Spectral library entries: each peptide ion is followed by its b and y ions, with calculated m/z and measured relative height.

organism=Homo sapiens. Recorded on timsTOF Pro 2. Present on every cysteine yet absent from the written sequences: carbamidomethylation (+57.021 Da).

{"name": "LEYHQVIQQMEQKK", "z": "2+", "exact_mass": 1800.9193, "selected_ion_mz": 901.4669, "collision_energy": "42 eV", "msms": [[275.208, 896, "y2"], [532.309, 434, "y4"], [543.256, 745, "b4"], [671.315, 924, "b5"], [770.383, 434, "b6"], [791.408, 632, "y6"], [883.467, 670, "b7"], [919.467, 1000, "y7"], [1032.551, 821, "y8"], [1131.619, 208, "y9"], [1139.584, 566, "b9"], [1399.667, 736, "b11"]]}

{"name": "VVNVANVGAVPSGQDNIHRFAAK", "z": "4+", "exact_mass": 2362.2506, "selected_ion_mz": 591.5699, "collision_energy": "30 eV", "msms": [[218.150, 438, "y2"], [313.187, 366, "b3"], [436.255, 178, "y4"], [483.293, 206, "b5"], [592.357, 157, "y5"], [597.336, 598, "b6"], [600.318, 391, "y10²⁺"], [628.828, 349, "y11²⁺"], [672.344, 295, "y12²⁺"], [696.404, 466, "b7"], [720.871, 1000, "y13²⁺"], [729.415, 228, "y6"], [753.425, 253, "b8"], [770.405, 96, "y14²⁺"], [805.924, 306, "y15²⁺"], [824.462, 174, "b9"], [834.434, 334, "y16²⁺"], [842.500, 310, "y7"], [883.968, 221, "y17²⁺"], [923.531, 203, "b10"], [940.990, 391, "y18²⁺"], [956.542, 221, "y8"], [976.508, 466, "y19²⁺"], [1071.569, 274, "y9"], [1073.561, 246, "b21²⁺"], [1343.682, 203, "y12"]]}

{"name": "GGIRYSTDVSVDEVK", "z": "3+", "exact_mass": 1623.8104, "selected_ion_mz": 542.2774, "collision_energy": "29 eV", "msms": [[246.181, 333, "y2"], [375.224, 143, "y3"], [384.235, 479, "b4"], [388.213, 428, "y7²⁺"], [425.706, 327, "b8²⁺"], [490.251, 768, "y4"], [518.757, 357, "b10²⁺"], [547.299, 292, "b5"], [589.319, 414, "y5"], [634.331, 241, "b6"], [676.351, 1000, "y6"], [699.349, 524, "y12²⁺"], [735.378, 152, "b7"], [755.891, 259, "y13²⁺"], [775.420, 565, "y7"], [850.405, 682, "b8"], [890.447, 384, "y8"], [949.474, 339, "b9"], [991.494, 265, "y9"], [1036.506, 199, "b10"]]}

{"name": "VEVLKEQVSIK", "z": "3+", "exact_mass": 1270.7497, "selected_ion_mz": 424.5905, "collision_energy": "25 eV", "msms": [[347.229, 612, "y3"], [472.792, 991, "y8²⁺"], [522.327, 965, "y9²⁺"], [574.356, 422, "y5"], [586.848, 1000, "y10²⁺"], [698.408, 474, "b6"], [703.398, 715, "y6"], [826.467, 379, "b7"], [831.493, 922, "y7"], [944.578, 302, "y8"], [1012.567, 371, "b9"]]}

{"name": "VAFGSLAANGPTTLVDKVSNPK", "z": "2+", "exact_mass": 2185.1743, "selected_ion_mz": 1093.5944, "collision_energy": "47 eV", "msms": [[575.319, 1000, "b6"], [646.356, 523, "b7"], [672.404, 804, "y6"], [717.393, 776, "b8"], [787.431, 738, "y7"], [1086.558, 383, "b12"], [1298.731, 551, "y12"], [1300.690, 645, "b14"], [1355.753, 318, "y13"], [1469.796, 215, "y14"]]}